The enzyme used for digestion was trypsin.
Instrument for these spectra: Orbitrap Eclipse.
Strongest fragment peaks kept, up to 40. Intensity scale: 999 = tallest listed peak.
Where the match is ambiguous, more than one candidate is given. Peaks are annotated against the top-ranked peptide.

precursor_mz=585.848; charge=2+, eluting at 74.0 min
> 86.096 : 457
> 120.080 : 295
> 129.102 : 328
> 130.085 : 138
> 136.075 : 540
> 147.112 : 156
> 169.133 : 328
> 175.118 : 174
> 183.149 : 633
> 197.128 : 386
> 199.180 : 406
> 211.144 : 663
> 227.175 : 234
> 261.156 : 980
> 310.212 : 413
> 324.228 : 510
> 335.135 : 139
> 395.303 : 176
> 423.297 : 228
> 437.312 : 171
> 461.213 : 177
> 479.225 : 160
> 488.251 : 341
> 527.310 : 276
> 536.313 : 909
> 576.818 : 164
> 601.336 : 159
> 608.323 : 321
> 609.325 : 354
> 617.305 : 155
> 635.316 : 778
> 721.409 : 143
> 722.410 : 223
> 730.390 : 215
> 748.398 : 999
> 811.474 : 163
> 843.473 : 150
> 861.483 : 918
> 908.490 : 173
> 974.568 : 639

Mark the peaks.
748.398 y7+, 261.156 y3+, 861.483 y8+, 536.313 y10++, 635.316 y6+, 211.144 int. PL, 974.568 y9+, 183.149 int. PL-CO, 324.228 int. PLI, 86.096 immonium L/I, 310.212 b3+, 199.180 int. LI-CO, 197.128 b2+, 488.251 int. LGVW[+31.9898], 169.133 a2+, 129.102 y1-H2O+, 227.175 int. LI, 423.297 b4+, 461.213 y4-H2O+, 395.303 a4+, 437.312 int. PLIL, 479.225 y4+, 147.112 y1+, 130.085 y1-NH3+

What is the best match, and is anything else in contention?
VPLILGVW[+31.9898]GGK (fairly high, 90%)

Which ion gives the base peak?
Ion: y7+. m/z: 748.398. Corresponds to the last 7 residues (LGVWGGK), charge 1+.

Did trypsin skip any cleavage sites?
Zero.

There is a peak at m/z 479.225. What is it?
m/z: 479.225 | Ion: y4+ | Description: the last 4 residues (WGGK), charge 1+

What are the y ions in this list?
y1, y3, y4, y6, y7, y8, y9 and y10.